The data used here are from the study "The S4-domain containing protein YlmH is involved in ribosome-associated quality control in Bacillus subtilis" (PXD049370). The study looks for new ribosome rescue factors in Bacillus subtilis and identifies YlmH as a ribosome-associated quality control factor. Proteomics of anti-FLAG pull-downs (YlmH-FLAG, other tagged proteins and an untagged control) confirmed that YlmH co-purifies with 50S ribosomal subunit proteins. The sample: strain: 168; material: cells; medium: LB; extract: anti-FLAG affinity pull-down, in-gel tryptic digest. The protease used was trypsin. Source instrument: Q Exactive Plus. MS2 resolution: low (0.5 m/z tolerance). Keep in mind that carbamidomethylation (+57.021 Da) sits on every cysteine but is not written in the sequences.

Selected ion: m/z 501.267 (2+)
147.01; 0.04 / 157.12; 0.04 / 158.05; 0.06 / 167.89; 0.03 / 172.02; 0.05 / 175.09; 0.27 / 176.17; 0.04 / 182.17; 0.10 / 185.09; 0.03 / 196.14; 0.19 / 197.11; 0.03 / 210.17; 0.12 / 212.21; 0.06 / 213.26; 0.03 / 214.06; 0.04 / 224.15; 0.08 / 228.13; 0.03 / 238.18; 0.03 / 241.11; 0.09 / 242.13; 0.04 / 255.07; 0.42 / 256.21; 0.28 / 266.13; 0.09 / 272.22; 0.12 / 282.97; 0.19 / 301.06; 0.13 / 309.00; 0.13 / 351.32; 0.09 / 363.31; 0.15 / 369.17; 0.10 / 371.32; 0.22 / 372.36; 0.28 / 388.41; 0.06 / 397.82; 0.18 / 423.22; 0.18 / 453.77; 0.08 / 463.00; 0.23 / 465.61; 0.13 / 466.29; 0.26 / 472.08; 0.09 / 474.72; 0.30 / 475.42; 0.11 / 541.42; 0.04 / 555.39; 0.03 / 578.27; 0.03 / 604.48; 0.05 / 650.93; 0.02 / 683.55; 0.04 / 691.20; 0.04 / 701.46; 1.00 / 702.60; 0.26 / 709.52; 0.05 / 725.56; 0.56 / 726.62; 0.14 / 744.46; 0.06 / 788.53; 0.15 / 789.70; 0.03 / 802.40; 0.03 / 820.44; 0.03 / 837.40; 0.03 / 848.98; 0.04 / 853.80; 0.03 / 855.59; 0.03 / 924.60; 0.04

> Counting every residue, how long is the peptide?
9 residues long.

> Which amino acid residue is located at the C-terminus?
Lysine, i.e. K.

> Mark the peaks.
147.01 is y1, 157.12 is b1, 196.14 is b2-H2O, 214.06 is b2, 282.97 is b3-H2O, 301.06 is b3, 351.32 is y6^2, 371.32 is y3-NH3, 388.41 is y3, 423.22 is y8^2, 604.48 is y5, 683.55 is y6-H2O, 701.46 is y6, 702.60 is y6 iso1, 788.53 is y7, 789.70 is y7 iso1, 837.40 is b8-H2O, 855.59 is b8

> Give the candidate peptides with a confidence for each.
(ac)-NGSPSEIKK - good